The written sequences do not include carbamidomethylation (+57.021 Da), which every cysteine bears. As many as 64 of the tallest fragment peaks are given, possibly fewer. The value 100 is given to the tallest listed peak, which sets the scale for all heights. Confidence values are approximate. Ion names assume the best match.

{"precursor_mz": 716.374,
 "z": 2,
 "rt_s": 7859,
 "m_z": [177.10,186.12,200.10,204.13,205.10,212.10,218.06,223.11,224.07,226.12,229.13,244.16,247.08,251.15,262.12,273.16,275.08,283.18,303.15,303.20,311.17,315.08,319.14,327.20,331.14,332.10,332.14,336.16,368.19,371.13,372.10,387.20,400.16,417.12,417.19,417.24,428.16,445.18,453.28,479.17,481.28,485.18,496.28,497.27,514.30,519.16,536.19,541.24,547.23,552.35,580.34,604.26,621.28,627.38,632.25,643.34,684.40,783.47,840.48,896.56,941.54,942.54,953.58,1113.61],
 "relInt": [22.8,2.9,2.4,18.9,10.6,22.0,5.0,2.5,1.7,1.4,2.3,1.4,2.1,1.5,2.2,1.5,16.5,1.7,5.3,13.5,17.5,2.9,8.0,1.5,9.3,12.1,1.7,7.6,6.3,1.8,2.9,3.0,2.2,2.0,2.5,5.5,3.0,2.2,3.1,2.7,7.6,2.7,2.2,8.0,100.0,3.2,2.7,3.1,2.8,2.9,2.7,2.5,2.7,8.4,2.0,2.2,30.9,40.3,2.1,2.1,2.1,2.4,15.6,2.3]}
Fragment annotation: 204.13 y2; 303.20 y3; 417.24 y4; 514.30 y5; 627.38 y6; 684.40 y7; 783.47 y8; 896.56 y9; 953.58 y10; 1113.61 y11; 205.10 b2; 319.14 b3; 479.17 b4; 536.19 b5; 186.12 y2-H2O; 497.27 y5-NH3; 519.16 b5-NH3; 632.25 b6-NH3; 177.10 a2; 212.10 PN internal; 218.06 CG internal; 247.08 NC-CO internal; 262.12 FN internal; 275.08 NC internal; 311.17 PNV internal; 327.20 GIVG internal; 331.14 CGI internal; 332.10 NCG internal; 368.19 PNVG internal
Likeliest peptide: GFNCGIVGLPNVGK (secure)
PTMs: only the fixed ones; Theoretical neutral mass: 1430.7340 Da; Matched intensity: 81%; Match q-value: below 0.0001; Source protein: Ribosome-binding ATPase YchF (ychF, Q9HVC2); Location: 2-15; Protein's organism: Pseudomonas aeruginosa; Measured neutral mass: 1430.733 Da

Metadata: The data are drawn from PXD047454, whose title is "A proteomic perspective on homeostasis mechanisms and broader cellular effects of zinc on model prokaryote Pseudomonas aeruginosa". Material from Pseudomonas aeruginosa PAO1 was analysed. Experimental condition: material: cells; medium: M9 minimal medium; time: 16 h (mid-log phase). The peptides come from proteins digested with trypsin. The instrument used was Q Exactive.